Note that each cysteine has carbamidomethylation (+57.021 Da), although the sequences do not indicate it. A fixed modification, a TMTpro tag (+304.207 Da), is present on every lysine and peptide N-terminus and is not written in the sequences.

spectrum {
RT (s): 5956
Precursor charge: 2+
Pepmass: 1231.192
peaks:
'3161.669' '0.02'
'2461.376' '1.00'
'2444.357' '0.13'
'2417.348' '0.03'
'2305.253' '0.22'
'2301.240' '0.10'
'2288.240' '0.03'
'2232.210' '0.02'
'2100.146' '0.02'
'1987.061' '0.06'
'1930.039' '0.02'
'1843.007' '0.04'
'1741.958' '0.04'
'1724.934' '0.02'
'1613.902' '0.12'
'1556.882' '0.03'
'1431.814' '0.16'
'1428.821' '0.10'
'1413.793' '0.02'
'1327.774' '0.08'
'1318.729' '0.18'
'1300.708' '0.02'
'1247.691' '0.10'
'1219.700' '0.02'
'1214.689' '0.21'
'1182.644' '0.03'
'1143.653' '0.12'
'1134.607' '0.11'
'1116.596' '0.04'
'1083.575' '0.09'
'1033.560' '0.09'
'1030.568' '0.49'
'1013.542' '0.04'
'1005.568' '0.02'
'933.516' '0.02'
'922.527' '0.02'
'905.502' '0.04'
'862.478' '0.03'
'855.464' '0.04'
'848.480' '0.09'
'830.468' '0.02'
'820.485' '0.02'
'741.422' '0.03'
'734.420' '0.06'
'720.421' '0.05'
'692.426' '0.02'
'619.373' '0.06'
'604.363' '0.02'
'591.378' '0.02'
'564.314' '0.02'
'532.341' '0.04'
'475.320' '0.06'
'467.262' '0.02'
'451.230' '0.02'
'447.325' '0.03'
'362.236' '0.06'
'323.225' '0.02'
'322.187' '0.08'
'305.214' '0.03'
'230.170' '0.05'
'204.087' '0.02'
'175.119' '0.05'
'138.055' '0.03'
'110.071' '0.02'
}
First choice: GLGSTQGQTIALPAQGLIEFR
How sure: 99%
Competing matches: nothing close
Mods: only the fixed ones; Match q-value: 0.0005; Termini: one end was not made by the enzyme; Stretches of unproven order: G16-L17
Peaks accounted for: 175.12 (y(1)), 305.21 (whole tag), 322.19 (y(2)), 362.24 (b(1)), 447.33 (a(2)), 451.23 (y(3)), 467.26 (int. PAQGL), 475.32 (b(2)), 532.34 (b(3)), 564.31 (y(4)), 591.38 (a(4)), 619.37 (b(4)), 692.43 (a(5)), 720.42 (b(5)), 734.42 (y(6)), 820.49 (a(6)), 830.47 (b(6)-H2O), 848.48 (b(6)), 862.48 (y(7)), 905.50 (b(7)), 933.52 (y(8)), 1005.57 (a(8)), 1013.54 (y(9)-NH3), 1030.57 (y(9)), 1033.56 (b(8)), 1116.60 (b(9)-H2O), 1134.61 (b(9)), 1143.65 (y(10)), 1214.69 (y(11)), 1219.70 (a(10)), 1247.69 (b(10)), 1300.71 (b(11)-H2O), 1318.73 (b(11)), 1327.77 (y(12)), 1413.79 (b(12)-H2O), 1428.82 (y(13)), 1431.81 (b(12)), 1556.88 (y(14)), 1613.90 (y(15)), 1724.93 (y(16)-NH3), 1741.96 (y(16)), 1843.01 (y(17)), 1930.04 (y(18)), 1987.06 (y(19)), 2100.15 (y(20)), 2461.38 (prec)

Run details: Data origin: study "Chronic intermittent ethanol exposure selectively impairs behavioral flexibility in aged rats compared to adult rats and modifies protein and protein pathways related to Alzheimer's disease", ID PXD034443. The sample was prepared from Rattus norvegicus. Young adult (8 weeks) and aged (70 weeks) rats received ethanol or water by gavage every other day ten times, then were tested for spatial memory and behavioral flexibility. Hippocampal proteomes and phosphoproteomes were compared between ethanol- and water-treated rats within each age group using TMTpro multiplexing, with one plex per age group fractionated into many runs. Conditions of this sample: material: hippocampus; time: young adult (8 weeks old at start); tmt mix: ethanol gavage and water gavage rats; fraction: 9. Peptides were generated by digestion with trypsin. The mass spectrometer was Q Exactive HF.